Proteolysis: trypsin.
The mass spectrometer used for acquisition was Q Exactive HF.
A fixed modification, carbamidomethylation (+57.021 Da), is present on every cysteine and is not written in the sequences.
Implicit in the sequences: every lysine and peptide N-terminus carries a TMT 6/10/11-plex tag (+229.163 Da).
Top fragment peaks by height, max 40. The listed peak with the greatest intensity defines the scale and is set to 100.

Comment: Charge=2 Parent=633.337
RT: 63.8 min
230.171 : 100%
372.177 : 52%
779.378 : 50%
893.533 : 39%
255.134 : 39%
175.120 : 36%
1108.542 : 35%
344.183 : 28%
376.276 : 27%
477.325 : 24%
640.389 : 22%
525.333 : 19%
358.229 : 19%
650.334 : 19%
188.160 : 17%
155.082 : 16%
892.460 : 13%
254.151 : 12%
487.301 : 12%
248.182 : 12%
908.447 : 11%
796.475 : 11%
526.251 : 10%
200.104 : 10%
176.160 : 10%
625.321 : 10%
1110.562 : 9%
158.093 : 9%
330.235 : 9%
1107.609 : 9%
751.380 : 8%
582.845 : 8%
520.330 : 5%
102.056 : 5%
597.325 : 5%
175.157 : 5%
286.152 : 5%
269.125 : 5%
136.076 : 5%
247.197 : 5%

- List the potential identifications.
  1. QYEEIAQR	99%

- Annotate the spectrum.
  - 102.056: imm E
- 136.076: imm Y
- 158.093: y1-NH3
- 175.120: y1
- 230.171: cleaved tag
- 286.152: y2-NH3
- 330.235: a1
- 358.229: b1
- 372.177: internal-EEI
- 487.301: y4
- 650.334: b3
- 751.380: a4
- 779.378: b4
- 892.460: b5
- 908.447: y7

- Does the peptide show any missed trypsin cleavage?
  It has none.

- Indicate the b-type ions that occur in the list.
  b1, b3, b4 and b5.

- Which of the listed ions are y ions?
  y1, y4 and y7.